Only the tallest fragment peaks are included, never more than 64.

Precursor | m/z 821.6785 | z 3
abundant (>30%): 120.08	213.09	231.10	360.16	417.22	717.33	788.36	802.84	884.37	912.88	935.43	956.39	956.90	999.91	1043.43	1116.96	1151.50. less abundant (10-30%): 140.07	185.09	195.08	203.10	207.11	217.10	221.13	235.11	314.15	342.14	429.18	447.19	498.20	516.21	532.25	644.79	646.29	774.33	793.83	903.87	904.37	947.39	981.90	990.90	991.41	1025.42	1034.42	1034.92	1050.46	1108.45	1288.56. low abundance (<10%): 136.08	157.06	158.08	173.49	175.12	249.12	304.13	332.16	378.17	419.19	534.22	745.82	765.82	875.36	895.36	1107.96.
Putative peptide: ETFSSSGYGGSDHTDFAANDGGQR (almost certain)
PTMs: none
Elemental formula: C101H143N31O42
Theoretical neutral mass: 2462.0007 Da
Mass error: +5.3 ppm
Precursor neutral mass: 2462.014 Da
Residues the ladder does not order: E1-T2, S11-D12, G21-Q23
Marked peaks:
ion	m/z
imm. F	120.08
imm. Y	136.08
y1	175.12
a2	203.10
int. FS-CO	207.11
b2-H2O	213.09
int. FS-H2O	217.10
int. TF-CO	221.13
b2	231.10
int. FS	235.11
int. TF	249.12
b3-H2O	360.16
b3	378.17
y4	417.22
b4-H2O	447.19
y5	532.25
b5-H2O	534.22
y12²⁺	644.79
y6	646.29
y7	717.33
y14²⁺	745.82
y15²⁺	774.33
y8	788.36
y16-H2O²⁺	793.83
y16²⁺	802.84
y17-H2O²⁺	875.36
y17²⁺	884.37
y18-H2O²⁺	903.87
y18-NH3²⁺	904.37
y18²⁺	912.88
y9	935.43
y19-H2O²⁺	947.39
y19²⁺	956.39
y19²⁺ 13C	956.90
y20-H2O²⁺	990.90
y20-NH3²⁺	991.41
y20²⁺	999.91
y21-H2O²⁺	1034.42
y21-NH3²⁺	1034.92
y21²⁺	1043.43
y10	1050.46
y22-H2O²⁺	1107.96
y22-NH3²⁺	1108.45
y22²⁺	1116.96
y11	1151.50
y12	1288.56

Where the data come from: Digestion protease: trypsin. MS2 spectra: HCD, acquired on Orbitrap Fusion.